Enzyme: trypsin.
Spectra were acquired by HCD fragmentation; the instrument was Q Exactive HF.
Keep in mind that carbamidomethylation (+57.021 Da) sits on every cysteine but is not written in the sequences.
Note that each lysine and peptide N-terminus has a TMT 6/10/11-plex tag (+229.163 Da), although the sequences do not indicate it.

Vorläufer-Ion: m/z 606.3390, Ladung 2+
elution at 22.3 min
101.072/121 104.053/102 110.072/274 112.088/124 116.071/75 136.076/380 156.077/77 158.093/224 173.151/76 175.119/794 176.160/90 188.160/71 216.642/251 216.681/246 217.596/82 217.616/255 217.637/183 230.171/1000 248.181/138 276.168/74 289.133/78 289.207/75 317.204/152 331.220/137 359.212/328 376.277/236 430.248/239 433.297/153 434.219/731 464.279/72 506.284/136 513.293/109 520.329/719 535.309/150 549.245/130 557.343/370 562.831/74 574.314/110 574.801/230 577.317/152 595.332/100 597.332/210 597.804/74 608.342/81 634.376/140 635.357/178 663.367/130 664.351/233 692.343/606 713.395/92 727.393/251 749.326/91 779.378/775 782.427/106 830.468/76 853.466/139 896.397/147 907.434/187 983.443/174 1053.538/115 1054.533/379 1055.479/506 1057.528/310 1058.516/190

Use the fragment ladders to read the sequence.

The 2+ precursor ion, m/z 606.3390, has neutral mass 1210.663 Da.

y ladder, starting at 19.018 for water plus a proton, read from the C-terminus:
y1 376.277: +357.259 = K(+229.16)
y2 433.297: +57.020 = G
y3 520.329: +87.032 = S
y4 635.357: +115.028 = a gap consistent with D
y5 782.427: +147.070 = F
y6 853.466: +71.039 = A
From: last y ion; to: whole peptide (MH+); difference: 358.20 = E with the terminal +229.16

The b series goes from the N-terminus, and its starting value is a proton (1.007):
b1 359.212: +358.205 = E with the terminal +229.16
b2 430.248: +71.036 = A
b3 577.317: +147.069 = F
b4 692.343: +115.026 = a gap consistent with D
b5 779.378: +87.035 = S
Mass difference, last b ion to MH+ minus H2O: 414.28 = possibly G + K(+229.16)

That gives EAF[115.026 Da]SGK; these steps do not settle the rest.

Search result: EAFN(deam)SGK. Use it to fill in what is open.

N(deam) accounts for the 115.026 gap (calc. 115.027).
The peptide's calculated mass is 1210.660 Da.

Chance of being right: 99%
Interpreted peaks: y1 = 376.28; y2 = 433.30; y3 = 520.33; y4 = 635.36; y5 = 782.43; y6 = 853.47; b1 = 359.21; b2 = 430.25; b3 = 577.32; b4 = 692.34; b5 = 779.38; a1 = 331.22; a4 = 664.35; p-H2O 2+ = 597.33; whole tag = 230.17